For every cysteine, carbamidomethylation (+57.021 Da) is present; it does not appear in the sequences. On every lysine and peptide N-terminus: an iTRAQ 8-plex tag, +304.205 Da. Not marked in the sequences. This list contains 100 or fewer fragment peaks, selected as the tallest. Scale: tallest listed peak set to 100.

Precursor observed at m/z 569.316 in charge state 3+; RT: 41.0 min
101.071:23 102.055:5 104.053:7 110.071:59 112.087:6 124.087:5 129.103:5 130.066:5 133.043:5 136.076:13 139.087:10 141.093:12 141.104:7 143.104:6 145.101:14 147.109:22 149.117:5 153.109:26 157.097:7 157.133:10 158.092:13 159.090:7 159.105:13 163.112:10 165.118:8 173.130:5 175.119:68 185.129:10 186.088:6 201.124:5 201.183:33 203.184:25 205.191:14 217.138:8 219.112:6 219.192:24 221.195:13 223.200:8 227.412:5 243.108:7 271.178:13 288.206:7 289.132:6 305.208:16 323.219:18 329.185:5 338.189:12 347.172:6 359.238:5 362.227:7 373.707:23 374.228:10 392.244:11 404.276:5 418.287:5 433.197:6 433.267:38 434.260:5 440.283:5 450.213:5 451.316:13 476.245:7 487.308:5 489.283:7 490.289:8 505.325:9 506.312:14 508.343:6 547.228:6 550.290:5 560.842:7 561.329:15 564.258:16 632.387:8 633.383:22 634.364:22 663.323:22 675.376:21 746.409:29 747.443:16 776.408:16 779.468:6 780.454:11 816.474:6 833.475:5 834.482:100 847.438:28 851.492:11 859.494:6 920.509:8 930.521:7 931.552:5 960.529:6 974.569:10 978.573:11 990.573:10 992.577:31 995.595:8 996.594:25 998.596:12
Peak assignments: 175.119 y1 +R; 450.213 y4 +SGM; 564.258 y5 +N; 663.323 y6 +V; 776.408 y7 +I; 847.438 y8 +A; 960.529 y9 +L; 433.267 b1 +Q; 561.329 b2 +Q; 675.376 b3 +N; 746.409 b4 +A; 859.494 b5 +L; 158.092 y1-NH3; 289.132 y2-NH3; 547.228 y5-NH3; 101.071 immonium Q; 104.053 immonium M; 112.087 immonium R-NH3
Candidate sequences:
#1 QQNALAIVNSGMR [0.99]
Modifications: only the fixed ones; Elemental formula: C64[13C]7H124N23[15N]O22S; Share of listed intensity explained: 25%; Cleavages seen: 10 of 12; Order not fixed by the main ion series: S10-M12

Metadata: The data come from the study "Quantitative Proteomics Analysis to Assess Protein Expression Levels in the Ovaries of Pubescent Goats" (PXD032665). Biological source: Capra hircus. Sample details: strain: Anhui white goat; material: ovary; itraq mix: prepubertal and pubertal ovaries. Digestion was done with trypsin. Data acquired on Q Exactive HF.